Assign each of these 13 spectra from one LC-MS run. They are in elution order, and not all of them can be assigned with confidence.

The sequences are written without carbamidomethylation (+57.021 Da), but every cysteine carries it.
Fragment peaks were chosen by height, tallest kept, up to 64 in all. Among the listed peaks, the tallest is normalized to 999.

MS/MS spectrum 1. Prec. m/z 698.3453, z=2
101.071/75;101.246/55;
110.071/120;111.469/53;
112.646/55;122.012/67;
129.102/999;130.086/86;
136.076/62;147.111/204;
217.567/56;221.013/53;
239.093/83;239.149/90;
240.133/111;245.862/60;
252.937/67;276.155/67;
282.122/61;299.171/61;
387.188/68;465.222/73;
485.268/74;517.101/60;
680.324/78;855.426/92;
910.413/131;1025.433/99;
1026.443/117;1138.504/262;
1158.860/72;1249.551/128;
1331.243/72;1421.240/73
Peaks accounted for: y1 +K = 147.111, y2 +E = 276.155, y7 = 910.413, y8 +D = 1025.433, y9 +L = 1138.504, b4 = 485.268, y1-H2O = 129.102, y1-NH3 = 130.086, y3-H2O = 387.188, y10-NH3 = 1249.551, b2-H2O = 239.149, b2-NH3 = 240.133, Imm-Q = 101.071, y8 isotope = 1026.443
Top hit: KQLDFKDDEEK via the M+1 peak, 99%
Modified residues: none
Matched intensity: 65%
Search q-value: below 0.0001
Order taken from the database: K1-Q2, F5-E9

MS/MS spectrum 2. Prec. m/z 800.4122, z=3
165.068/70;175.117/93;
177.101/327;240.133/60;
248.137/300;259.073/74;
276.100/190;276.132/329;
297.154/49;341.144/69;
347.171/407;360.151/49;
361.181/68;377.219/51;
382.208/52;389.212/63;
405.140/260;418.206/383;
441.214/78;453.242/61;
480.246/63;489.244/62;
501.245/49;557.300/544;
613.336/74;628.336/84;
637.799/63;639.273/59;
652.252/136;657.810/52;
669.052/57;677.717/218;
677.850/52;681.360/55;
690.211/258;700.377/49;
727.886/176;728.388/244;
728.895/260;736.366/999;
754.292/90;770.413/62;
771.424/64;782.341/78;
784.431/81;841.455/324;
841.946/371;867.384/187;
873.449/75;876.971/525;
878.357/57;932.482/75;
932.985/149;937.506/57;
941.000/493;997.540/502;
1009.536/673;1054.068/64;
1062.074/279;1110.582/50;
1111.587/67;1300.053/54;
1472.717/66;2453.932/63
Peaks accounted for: y1 +R = 175.117, y6 = 613.336, y14++ = 727.886, y15++ +I = 784.431, y16++ +N = 841.455, y17++ +A = 876.971, y18++ +Q = 941.000, y19++ +L = 997.540, b2 +M[Oxidation]Q = 276.100, b3 +E = 405.140, y18-NH3++ = 932.482, b2-NH3 = 259.073, b3-CH4SO = 341.144, y14++ isotope = 728.388, y14++ 2nd isotope = 728.895, y18-NH3++ isotope = 932.985
Top hit: M[Oxidation]QELQANITTVQAANRPGGQVR via the M+1 peak, 90%
Modified residues: oxidation on M1
Matched intensity: 32%
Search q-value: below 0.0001
Order taken from the database: M1-Q2, T9-R16, P17-V21

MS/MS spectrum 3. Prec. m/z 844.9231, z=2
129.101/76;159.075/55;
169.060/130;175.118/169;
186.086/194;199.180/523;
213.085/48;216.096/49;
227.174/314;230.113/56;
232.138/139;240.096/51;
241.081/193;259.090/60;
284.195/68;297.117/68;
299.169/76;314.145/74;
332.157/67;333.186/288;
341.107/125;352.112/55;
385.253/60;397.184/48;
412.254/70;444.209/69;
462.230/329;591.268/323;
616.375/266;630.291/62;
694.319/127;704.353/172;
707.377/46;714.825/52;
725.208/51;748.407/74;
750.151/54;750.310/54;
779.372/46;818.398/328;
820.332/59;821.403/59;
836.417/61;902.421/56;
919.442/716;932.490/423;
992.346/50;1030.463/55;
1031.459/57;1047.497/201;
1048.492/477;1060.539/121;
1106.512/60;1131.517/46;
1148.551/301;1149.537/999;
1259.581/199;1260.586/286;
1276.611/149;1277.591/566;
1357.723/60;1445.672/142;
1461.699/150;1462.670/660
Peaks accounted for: y1 +R = 175.118, y2 +G = 232.138, y3 +T = 333.186, y4 +E = 462.230, y5 +E = 591.268, y6 +L = 704.353, y7 +N = 818.398, y8 +T = 919.442, y9 +Q[Deamidated] = 1048.492, y10 +T = 1149.537, y11 +Q = 1277.591, y13 +GQ = 1462.670, b2 +IL = 227.174, b3 +G = 284.195, b4 +Q = 412.254, y8-NH3 = 902.421, y9-H2O = 1030.463, y9-NH3 = 1031.459, y10-H2O = 1131.517, y11-H2O = 1259.581, y11-H2O++ = 630.291, y12-H2O++ = 694.319, y14-H2O++ = 779.372, a2 = 199.180, precursor-NH3++ = 836.417, TG internal = 159.075, GQ internal = 186.086, TN internal = 216.096, QT internal = 230.113, EE-H2O internal = 241.081, EE internal = 259.090, LGQ internal = 299.169, GQQ internal = 314.145, y11-H2O isotope = 1260.586
Top hit: ILGQQTQ[Deamidated]TNLEETGR, 85%; alternatively ILGQQ[Deamidated]TQTNLEETGR, 15%
Modified residues: deamidation on Q7
Matched intensity: 71%
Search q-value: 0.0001
Protein: ATP synthase subunit alpha (MEDL_55948, A0A8S3UNN8)
Order taken from the database: none

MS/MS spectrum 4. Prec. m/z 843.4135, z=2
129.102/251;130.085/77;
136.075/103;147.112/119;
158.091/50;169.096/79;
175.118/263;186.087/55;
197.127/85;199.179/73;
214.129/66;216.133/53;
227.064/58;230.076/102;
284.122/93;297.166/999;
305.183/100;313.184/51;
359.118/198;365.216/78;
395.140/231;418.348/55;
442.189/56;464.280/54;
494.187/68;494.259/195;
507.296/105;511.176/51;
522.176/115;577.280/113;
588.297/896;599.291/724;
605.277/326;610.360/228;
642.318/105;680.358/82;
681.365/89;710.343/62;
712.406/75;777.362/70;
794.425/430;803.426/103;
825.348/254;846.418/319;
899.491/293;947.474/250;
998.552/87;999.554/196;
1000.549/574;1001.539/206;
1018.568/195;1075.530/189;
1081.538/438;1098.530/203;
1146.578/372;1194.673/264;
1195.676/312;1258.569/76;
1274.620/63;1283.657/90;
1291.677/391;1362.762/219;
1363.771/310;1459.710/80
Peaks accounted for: y1 +K = 147.112, y3 +SA = 305.183, y6 +PAD = 588.297, y11 = 1081.538, y13 +PL = 1291.677, b2 +RG = 214.129, b3 +T[Phospho] = 395.140, b5 +PL = 605.277, b10 = 1098.530, y1-H2O = 129.102, y1-NH3 = 130.085, b3-H3PO4 = 297.166, b5-H3PO4 = 507.296, b10-H3PO4 = 1000.549, b13-H3PO4 = 1283.657, a5 = 577.280, precursor-H3PO4++ = 794.425, PA internal = 169.096, ADP internal = 284.122, PADSA internal = 442.189, PPIAD internal = 494.259
Top hit: RGT[Phospho]PLPPIADPADSAK, 75%; alternatively something else, 25%

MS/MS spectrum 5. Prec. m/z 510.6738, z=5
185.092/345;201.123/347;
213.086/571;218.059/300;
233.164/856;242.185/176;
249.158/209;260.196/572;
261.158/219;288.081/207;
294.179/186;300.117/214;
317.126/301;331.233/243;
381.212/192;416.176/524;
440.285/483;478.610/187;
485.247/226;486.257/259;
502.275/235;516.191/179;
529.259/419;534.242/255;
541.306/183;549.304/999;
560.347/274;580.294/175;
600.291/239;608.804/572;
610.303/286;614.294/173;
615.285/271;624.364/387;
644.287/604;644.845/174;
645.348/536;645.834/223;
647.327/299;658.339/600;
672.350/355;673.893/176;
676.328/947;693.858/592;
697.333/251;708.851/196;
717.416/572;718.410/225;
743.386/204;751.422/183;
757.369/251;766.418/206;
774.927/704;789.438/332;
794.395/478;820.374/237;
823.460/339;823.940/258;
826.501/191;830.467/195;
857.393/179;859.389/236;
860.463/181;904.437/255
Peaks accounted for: y2 +IK = 260.196, y3 +A = 331.233, y8 = 826.501, y11++ +QHR = 624.364, y12++ +V = 673.893, y13++ +S = 717.416, y13+++ = 478.610, y14++ +D = 774.927, y15++ +P = 823.460, y15+++ = 549.304, b2 +FL = 261.158, b6 = 676.328, b8 +LD = 904.437, y2-H2O = 242.185, y14-NH3++ = 766.418, a2 = 233.164, N[Deamidated]GD internal = 288.081, PDS internal = 300.117, KN[Deamidated]GD internal = 416.176
Top hit: FLKN[Deamidated]GDLDPDSVQHRPLEGVAIK, 85%; alternatively something else, 15%
Modified residues: deamidation on N4
Matched intensity: 37%
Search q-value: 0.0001
Order taken from the database: F1-L2, K3-D6, L7-D8, Q13-R15, P16-V20, I22-K23

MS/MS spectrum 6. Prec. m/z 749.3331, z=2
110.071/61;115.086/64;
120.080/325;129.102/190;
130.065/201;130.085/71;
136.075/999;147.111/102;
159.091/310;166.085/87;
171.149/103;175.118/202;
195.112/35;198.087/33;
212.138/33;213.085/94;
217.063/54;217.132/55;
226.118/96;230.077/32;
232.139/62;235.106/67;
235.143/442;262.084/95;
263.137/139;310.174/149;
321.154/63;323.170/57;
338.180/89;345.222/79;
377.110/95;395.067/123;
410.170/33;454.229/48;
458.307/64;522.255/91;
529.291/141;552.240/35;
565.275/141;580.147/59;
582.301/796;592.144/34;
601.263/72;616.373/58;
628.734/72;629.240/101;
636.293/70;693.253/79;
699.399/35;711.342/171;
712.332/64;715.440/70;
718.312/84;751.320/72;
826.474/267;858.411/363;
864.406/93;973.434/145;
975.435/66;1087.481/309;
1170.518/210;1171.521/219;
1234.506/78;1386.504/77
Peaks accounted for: y1 +R = 175.118, y2 +Y = 338.180, y4 +PF = 582.301, y5 +E = 711.342, y6 +F = 858.411, y7 +D = 973.434, y8 +N = 1087.481, y9 +M[Oxidation] = 1234.506, b2 +YV = 263.137, b3 +M[Oxidation] = 410.170, y2-NH3 = 321.154, y4-NH3 = 565.275, y9-CH4SO = 1170.518, a2 = 235.143, ND internal = 230.077, M[Oxidation]N internal = 262.084, M[Oxidation]ND internal = 377.110, Imm-F = 120.080, Imm-Y = 136.075, y9-CH4SO isotope = 1171.521
Top hit: YVM[Oxidation]NDFEPFYR via the M+1 peak, 99%
Modified residues: oxidation on M3
Matched intensity: 56%
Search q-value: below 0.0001
Protein: Vitellogenin (MEDL_8662, A0A8S3QDI8)
Order taken from the database: Y1-V2, P8-F9

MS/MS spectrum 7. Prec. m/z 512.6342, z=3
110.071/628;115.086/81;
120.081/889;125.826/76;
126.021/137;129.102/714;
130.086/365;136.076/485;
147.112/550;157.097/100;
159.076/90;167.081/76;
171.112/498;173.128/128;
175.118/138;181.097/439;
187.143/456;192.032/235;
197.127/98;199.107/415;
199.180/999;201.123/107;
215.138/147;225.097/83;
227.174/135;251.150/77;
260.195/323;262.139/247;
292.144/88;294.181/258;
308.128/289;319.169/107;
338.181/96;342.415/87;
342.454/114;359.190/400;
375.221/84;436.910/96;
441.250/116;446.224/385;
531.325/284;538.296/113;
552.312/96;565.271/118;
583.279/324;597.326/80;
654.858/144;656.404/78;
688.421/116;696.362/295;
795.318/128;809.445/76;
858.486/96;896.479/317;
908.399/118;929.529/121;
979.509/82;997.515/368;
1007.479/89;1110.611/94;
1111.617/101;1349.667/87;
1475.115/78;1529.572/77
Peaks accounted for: y1 +K = 147.112, y2 +D = 262.139, y3 +P = 359.190, y4 +S = 446.224, y5 +H = 583.279, y5++ = 292.144, y6 +L = 696.362, y7 +I = 809.445, y8 +S = 896.479, y10 +LT = 1110.611, y12++ +PT = 654.858, y12+++ = 436.910, b2 +LL = 227.174, y1-H2O = 129.102, y1-NH3 = 130.086, y5-H2O = 565.271, y9-H2O = 979.509, y11-H2O++ = 597.326, a2 = 199.180, LHS internal = 338.181, Imm-H = 110.071, y10 isotope = 1111.617
Top hit: LLPTLTSILHSPDK via the M+1 peak, 99%
Modified residues: none
Matched intensity: 44%
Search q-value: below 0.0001
Protein: IPO9 (MEDL_45274, A0A8S3TUW0)
Order taken from the database: P3-T4, L5-T6

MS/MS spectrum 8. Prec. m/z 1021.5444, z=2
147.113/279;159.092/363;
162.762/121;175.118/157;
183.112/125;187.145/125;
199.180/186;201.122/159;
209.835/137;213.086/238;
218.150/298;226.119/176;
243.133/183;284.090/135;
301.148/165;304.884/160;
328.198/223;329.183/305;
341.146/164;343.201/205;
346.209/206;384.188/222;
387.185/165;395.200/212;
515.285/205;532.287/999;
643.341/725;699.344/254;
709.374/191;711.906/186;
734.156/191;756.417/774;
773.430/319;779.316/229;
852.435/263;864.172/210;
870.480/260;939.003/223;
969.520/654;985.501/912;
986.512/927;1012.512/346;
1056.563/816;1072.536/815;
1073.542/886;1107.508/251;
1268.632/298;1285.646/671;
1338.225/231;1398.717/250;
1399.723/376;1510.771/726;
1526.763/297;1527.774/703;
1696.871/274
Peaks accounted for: y1 +K = 147.113, y2 +A = 218.150, y3 +Q = 346.209, y4 +W = 532.287, y6 +QL = 773.430, y8 +PD = 985.501, y9 +S = 1072.536, y11 +NV = 1285.646, y12 +L = 1398.717, b3 +KGD = 301.148, b5 +TL = 515.285, b7 +GA = 643.341, b8 +L = 756.417, b9 +N = 870.480, b10 +V = 969.520, b11 +S = 1056.563, b13 +PD = 1268.632, y2-NH3 = 201.122, y3-H2O = 328.198, y3-NH3 = 329.183, b4-H2O = 384.188, precursor-NH3++ = 1012.512, PD internal = 213.086, PDQ internal = 341.146, GDTL internal = 387.185, Imm-W = 159.092, y8 isotope = 986.512, y9 isotope = 1073.542, y12 isotope = 1399.723
Top hit: KGDTLGALNVSPDQLWQAK via the M+1 peak, 99%
Modified residues: none
Matched intensity: 68%
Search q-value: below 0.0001
Protein: Sidoreflexin (MEDL_59934, A0A8S3UQR7)
Order taken from the database: K1-D3, T4-L5, G6-A7, P12-D13, Q14-L15

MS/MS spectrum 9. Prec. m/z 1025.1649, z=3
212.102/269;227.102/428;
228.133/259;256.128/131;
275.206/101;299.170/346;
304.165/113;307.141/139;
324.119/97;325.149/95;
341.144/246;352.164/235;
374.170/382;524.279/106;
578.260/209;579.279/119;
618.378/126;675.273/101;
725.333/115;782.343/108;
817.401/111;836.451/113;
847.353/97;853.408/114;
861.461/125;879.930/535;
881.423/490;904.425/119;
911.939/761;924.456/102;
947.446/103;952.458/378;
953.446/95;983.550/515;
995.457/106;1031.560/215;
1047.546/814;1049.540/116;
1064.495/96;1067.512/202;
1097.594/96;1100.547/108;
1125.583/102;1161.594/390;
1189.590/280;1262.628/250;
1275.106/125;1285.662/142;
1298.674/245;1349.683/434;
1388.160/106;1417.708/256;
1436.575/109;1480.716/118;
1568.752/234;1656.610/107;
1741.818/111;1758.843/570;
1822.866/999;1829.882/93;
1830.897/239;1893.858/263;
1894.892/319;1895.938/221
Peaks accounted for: y2 +KK = 275.206, y5 +ETI = 618.378, y7 +AM[Oxidation] = 836.451, y9 +PN = 1047.546, y9++ = 524.279, y10 +N = 1161.594, y11 +T = 1262.628, y12 +S = 1349.683, y13 +M = 1480.716, y17 = 1822.866, y17++ = 911.939, y18++ +A = 947.446, b3 +AIN = 299.170, y9-CH4SO = 983.550, y10-CH4SO = 1097.594, y12-CH4SO = 1285.662, y17-CH4SO++ = 879.930, b19-H2O = 1893.858, b19-NH3 = 1894.892, GVA internal = 228.133, PGT internal = 256.128, FGV internal = 304.165, NPE internal = 341.144, FGF internal = 352.164, PEF internal = 374.170, PEFGF internal = 578.260
Top hit: AINPEFGFFGVAPGTSMSTNPNAM[Oxidation]ETIKK via the M+1 peak, 90%
Modified residues: oxidation on M24
Matched intensity: 55%
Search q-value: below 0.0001
Protein: phosphoenolpyruvate carboxykinase (GTP) (MEDL_62346, A0A8S3VAP4)
Order taken from the database: A1-N3, P4-V11, P13-S16, P21-N22, A23-M24, E25-I27

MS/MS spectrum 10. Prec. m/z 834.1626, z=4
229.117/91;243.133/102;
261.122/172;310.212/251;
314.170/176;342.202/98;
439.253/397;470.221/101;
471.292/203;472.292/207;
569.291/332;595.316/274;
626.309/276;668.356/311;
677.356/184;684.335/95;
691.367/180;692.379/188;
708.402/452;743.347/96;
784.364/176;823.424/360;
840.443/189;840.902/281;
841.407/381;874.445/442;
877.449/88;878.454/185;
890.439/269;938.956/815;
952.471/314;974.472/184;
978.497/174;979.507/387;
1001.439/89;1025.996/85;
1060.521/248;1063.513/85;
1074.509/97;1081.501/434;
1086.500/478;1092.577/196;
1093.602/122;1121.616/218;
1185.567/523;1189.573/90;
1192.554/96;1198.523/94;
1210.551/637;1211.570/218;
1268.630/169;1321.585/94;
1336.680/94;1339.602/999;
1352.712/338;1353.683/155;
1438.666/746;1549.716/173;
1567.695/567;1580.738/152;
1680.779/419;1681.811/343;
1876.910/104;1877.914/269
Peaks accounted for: y4 = 595.316, y5 +L = 708.402, y6 +D = 823.424, y7 +E = 952.471, y8 +E = 1081.501, y9 +E = 1210.551, y10 +E = 1339.602, y11 +V = 1438.666, y12 +E = 1567.695, y12++ = 784.364, y13 +L = 1680.779, y13++ = 840.902, y14++ +V = 890.439, y15 +P = 1876.910, y15++ = 938.956, y15+++ = 626.309, y16++ +A = 974.472, b3 +LAE = 314.170, b10 = 1086.500, b11 +V = 1185.567, y5-NH3 = 691.367, y8-H2O = 1063.513, y9-H2O = 1192.554, y10-H2O = 1321.585, y12-H2O = 1549.716, b9-H2O++ = 470.221, b13-H2O++ = 684.335, b17-H2O++ = 874.445, b18-NH3 = 1877.914, EV internal = 229.117, LE internal = 243.133, PVL internal = 310.212, VLE internal = 342.202, PVLE internal = 439.253, PKN[Deamidated]EV internal = 569.291, PKN[Deamidated]EVV internal = 668.356, y13++ isotope = 841.407
Top hit: LAETSDPKN[Deamidated]EVVTAPVLEVEEEEDLYKER via the M+1 peak, 90%
Modified residues: deamidation on N9
Matched intensity: 71%
Order taken from the database: L1-E3, T4-E10, V12-T13, Y26-R29

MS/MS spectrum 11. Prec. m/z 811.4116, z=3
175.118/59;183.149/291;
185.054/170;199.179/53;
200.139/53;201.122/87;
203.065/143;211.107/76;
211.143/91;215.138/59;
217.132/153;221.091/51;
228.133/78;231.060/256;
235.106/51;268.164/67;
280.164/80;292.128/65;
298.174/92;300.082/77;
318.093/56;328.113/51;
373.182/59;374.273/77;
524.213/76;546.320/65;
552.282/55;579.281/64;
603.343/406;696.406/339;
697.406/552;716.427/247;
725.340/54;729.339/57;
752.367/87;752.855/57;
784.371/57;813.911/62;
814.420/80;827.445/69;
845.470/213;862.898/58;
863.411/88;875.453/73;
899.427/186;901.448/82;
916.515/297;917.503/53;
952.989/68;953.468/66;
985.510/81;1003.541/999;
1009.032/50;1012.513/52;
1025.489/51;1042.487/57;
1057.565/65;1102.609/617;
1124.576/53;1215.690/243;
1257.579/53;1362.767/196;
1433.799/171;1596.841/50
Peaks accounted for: y3 +VKK = 374.273, y5 +GD = 546.320, y6 +G = 603.343, y7 +I = 716.427, y8 +E = 845.470, y9 +A = 916.515, y10 +S = 1003.541, y11 +V = 1102.609, y12 +L = 1215.690, y13 +F = 1362.767, y14 +A = 1433.799, y15 +Y = 1596.841, y16++ +G = 827.445, y19++ +LSY = 1009.032, y20++ +P = 1057.565, b2 +DD = 231.060, b3 +S = 318.093, b3-H2O = 300.082, a2 = 203.065, PL-CO internal = 183.149, LS internal = 201.122, PL internal = 211.143, YG internal = 221.091, IGG internal = 228.133, YA internal = 235.106, SPL-H2O internal = 280.164, GYA internal = 292.128, SPL internal = 298.174
Top hit: DDSPLSYGYAFLVSAEIGGDVKK via the M+1 peak, 99%
Modified residues: none
Matched intensity: 61%
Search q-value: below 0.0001
Protein: Dolichyl-diphosphooligosaccharide--protein glycosyltransferase subunit 2 (MEDL_56107, A0A8S3UP20)
Order taken from the database: L5-Y7, G19-D20, V21-K23

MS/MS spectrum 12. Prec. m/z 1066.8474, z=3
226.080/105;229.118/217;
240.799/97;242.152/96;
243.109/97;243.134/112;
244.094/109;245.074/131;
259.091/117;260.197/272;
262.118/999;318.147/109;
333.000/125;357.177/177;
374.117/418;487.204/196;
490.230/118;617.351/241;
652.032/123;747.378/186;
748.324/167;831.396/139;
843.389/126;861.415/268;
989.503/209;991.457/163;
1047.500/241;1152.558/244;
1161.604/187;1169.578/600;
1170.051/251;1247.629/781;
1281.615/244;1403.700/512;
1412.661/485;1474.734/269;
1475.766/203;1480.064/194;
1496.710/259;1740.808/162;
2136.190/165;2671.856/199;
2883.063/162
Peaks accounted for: y2 +LK = 260.197, y5 +LED = 617.351, y8 +KED = 989.503, y9 +Y = 1152.558, y10 +E = 1281.615, y19++ = 1169.578, b2 +FN = 262.118, b4 +ID = 490.230, b6 +EE = 748.324, b7 +I = 861.415, b23++ = 1412.661, b7-H2O = 843.389, DEE internal = 374.117, IDEE internal = 487.204
Top hit: FNIDEEILQ[Deamidated]DLKEDVDEYKEDLEDLK, 55%; alternatively FNIDEEILQDLKEDVDEYKEDLEDLK via the M+1 peak, 30%
Protein: Mitochondrial proton/calcium exchanger protein (MEDL_37658, A0A8S3T1Q3)

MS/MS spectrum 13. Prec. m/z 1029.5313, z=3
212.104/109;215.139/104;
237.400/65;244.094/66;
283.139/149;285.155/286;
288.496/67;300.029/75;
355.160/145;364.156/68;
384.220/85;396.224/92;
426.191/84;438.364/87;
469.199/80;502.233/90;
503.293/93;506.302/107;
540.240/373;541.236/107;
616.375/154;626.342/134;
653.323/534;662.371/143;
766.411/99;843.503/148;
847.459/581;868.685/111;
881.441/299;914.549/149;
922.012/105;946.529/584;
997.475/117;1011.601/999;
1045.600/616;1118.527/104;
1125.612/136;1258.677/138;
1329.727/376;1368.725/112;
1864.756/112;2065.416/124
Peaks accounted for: y6 = 662.371, y8 +GQ = 847.459, y9 +V = 946.529, y10 +V = 1045.600, y12 +NV = 1258.677, y13 +A = 1329.727, b2 +NP = 212.104, b3 +A = 283.139, b5 +AD = 469.199, b6 +A = 540.240, b7 +I = 653.323, b8 +I = 766.411, b9 +D = 881.441, ANV internal = 285.155, PAAD internal = 355.160, ANVV internal = 384.220
Top hit: NPAADAIIDFVAGCNGGIANVVVGQSLDTVK via the M+1 peak, 75%; alternatively NPAADAIIDFVAGCN[Deamidated]GGIANVVVGQSLDTVK, 15%
Protein: SLC25A2_15 (MEDL_43792, A0A8S3TBP2)

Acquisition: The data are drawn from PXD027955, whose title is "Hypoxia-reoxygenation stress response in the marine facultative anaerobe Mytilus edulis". The sample was sourced from Mytilus edulis. Experimental condition: material: digestive gland mitochondria; extract: phosphoprotein enrichment; treatment: normoxic control. The peptides come from proteins digested with trypsin. The experiment used Q Exactive as its mass spectrometer.